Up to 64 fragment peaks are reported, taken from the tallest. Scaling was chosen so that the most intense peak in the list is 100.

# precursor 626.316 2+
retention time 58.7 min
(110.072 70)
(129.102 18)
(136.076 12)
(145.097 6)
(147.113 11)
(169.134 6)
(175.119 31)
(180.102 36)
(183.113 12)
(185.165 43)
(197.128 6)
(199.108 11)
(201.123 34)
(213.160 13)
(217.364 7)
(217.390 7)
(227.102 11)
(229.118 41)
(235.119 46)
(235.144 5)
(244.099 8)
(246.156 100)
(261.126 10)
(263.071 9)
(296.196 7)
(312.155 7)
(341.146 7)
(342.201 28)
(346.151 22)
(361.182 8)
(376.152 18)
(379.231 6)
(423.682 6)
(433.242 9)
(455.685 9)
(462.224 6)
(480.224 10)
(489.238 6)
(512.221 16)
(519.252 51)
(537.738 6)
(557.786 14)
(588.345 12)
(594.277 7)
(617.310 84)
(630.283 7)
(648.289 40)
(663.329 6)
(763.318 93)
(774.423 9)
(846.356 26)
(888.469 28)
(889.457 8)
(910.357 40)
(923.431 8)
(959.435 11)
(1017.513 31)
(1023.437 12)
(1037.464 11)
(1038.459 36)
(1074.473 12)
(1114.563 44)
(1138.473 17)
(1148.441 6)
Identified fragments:
* 175.119 = y1 +R
* 246.156 = y2 +A
* 588.345 = y5 +TLQ
* 774.423 = y6 +W
* 888.469 = y7 +N
* 1017.513 = y8 +E
* 1114.563 = y9 +P
* 557.786 = y9(2+)
* 235.119 = b2 +HP
* 346.151 = b3-H2O
* 617.310 = precursor-H2O(2+)
* 341.146 = internal-PEN
* 110.072 = imm H
Sequence: HPENWTLQAR [near certain]
Intensity explained: 37% | Bonds covered: 7 of 9 | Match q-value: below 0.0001 | From protein: Uncharacterized protein C6orf136 (C6orf136, Q5SQH8) | Protein positions: 221-230 | Taxon: Homo sapiens
Probably co-isolated: LDLM[Oxidation]DEGTDAR [z=2] - b2 229.118, b3 342.201, y3 361.182, b4 489.238, y5 519.252, y7 763.318, y8 910.357, y9 1023.437, y10 1138.473

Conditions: The origin of the sample is Homo sapiens. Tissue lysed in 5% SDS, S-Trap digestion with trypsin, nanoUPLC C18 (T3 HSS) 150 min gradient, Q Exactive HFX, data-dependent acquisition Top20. Conditions of this sample: material: brain tissue; clinical group: idiopathic Parkinson's disease. Proteins were cut into peptides with trypsin. Fragmented by HCD.